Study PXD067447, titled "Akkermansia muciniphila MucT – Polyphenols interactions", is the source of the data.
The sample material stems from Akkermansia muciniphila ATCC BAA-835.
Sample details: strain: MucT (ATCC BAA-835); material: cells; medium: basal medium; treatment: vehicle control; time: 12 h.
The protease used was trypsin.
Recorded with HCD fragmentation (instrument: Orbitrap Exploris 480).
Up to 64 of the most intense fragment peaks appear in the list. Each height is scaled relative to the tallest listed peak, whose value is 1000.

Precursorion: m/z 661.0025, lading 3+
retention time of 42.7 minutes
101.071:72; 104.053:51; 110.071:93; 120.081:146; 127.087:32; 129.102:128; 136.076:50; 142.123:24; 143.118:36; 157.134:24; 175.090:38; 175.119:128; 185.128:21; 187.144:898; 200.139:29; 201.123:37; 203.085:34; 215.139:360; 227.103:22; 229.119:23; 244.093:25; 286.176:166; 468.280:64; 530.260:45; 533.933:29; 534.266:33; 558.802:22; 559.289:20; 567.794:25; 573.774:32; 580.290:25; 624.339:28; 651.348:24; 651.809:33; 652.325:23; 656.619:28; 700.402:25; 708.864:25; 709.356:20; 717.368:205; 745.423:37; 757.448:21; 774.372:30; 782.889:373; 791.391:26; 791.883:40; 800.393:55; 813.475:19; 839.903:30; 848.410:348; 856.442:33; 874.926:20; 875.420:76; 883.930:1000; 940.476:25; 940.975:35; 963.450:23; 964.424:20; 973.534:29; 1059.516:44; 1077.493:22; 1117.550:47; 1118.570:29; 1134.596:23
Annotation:
* 175.119 = y1
* 468.280 = y3
* 567.794 = y8^2+
* 624.339 = y9^2+
* 717.368 = y11^2+
* 782.889 = y12^2+
* 848.410 = y13^2+
* 883.930 = y14^2+
* 940.476 = y15^2+
* 215.139 = b2
* 286.176 = b3
* 580.290 = y4-NH3
* 856.442 = y6-NH3
* 1117.550 = y8-NH3
* 651.348 = y10-NH3^2+
* 774.372 = y12-NH3^2+
* 839.903 = y13-NH3^2+
* 874.926 = y14-H2O^2+
* 875.420 = y14-NH3^2+
* 187.144 = a2
* 157.134 = internal LA-CO
* 175.090 = internal AM-CO
* 185.128 = internal LA
* 203.085 = internal AM
* 104.053 = immonium M
* 110.071 = immonium H
* 120.081 = immonium F
* 136.076 = immonium Y
* 940.975 = y15^2+ M+1
Candidates, best first:
* TLAMMDAINFYIEHRR (confident)
PTMs: none
Molecular formula: C87H137N25O24S2
Matched intensity: 79%
Cleavages seen: 9 of 15
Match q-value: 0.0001
From protein: DNA topoisomerase (ATP-hydrolyzing) (Amuc_1286, B2URM6)
Protein positions: 340-355
Taxon: Akkermansia muciniphila
Observed mass: 1979.986 Da
Order not fixed by the main ion series: D6-A7, N9-E13, H14-R15